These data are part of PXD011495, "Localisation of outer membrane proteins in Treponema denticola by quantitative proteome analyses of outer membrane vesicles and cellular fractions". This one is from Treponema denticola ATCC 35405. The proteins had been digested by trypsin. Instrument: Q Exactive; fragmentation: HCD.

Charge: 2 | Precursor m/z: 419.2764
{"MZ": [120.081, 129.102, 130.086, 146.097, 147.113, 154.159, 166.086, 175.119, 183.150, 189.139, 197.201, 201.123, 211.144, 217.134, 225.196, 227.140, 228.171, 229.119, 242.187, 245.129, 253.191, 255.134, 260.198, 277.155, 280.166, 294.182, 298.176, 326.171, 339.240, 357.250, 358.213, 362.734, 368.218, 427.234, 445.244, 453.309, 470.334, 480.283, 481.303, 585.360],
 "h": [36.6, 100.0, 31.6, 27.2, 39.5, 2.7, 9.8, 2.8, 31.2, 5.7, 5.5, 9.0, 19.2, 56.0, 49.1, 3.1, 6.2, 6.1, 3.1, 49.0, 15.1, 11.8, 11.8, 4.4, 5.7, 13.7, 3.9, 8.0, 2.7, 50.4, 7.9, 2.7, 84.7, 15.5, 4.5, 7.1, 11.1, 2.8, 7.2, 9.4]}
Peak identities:
147.113	y1 +K
260.198	y2 +L
357.250	y3 +P
470.334	y4 +L
585.360	y5 +D
253.191	b2 +(+26)-IL
368.218	b3 +D
481.303	b4 +L
129.102	y1-18
130.086	y1-17
242.187	y2-18
339.240	y3-18
453.309	y4-17
225.196	a2
183.150	internal LP-28
201.123	internal LD-28
211.144	internal LP
229.119	internal LD
326.171	internal DLP
Candidates, best first:
* (+26)-ILDLPLK [0.90]
PTMs: an acetaldehyde adduct on the N-terminus
Calculated monoisotopic mass: 836.5371 Da
Backbone bonds with an ion: 5 of 6
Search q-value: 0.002
Residues whose order the peaks leave open: I1-L2